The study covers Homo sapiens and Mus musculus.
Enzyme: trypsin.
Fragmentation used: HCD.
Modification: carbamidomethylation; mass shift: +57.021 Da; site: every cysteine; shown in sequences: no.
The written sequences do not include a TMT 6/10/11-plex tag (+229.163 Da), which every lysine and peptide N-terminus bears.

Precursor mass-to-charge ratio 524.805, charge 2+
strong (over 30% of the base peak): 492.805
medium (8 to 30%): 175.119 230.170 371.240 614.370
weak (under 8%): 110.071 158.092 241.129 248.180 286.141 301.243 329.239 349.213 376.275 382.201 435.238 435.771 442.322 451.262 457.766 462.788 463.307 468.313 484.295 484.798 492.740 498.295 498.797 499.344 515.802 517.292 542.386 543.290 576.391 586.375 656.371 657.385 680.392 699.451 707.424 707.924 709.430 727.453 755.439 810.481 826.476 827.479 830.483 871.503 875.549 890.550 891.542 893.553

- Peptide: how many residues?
  Length: 7 residues.

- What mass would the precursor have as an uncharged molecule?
  A neutral mass of 1047.595 Da follows from (m/z − 1.00728) × 2.

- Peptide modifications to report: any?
  Yes - oxidation on M6.

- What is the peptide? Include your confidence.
  - VLGDLM(ox)R	near certain

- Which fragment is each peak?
  175.119 (y1+), 435.238 (y3+), 329.239 (b1+), 442.322 (b2+), 499.344 (b3+), 614.370 (b4+), 727.453 (b5+), 158.092 (y1-NH3+), 371.240 (y3-CH4SO+), 543.290 (y5-CH4SO+), 656.371 (y6-CH4SO+), 301.243 (a1+), 586.375 (a4+), 492.805 (precursor-CH4SO++), 515.802 (precursor-H2O++), 286.141 (internal LGD), 230.170 (tag ion)

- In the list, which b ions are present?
  b1, b2, b3, b4 and b5.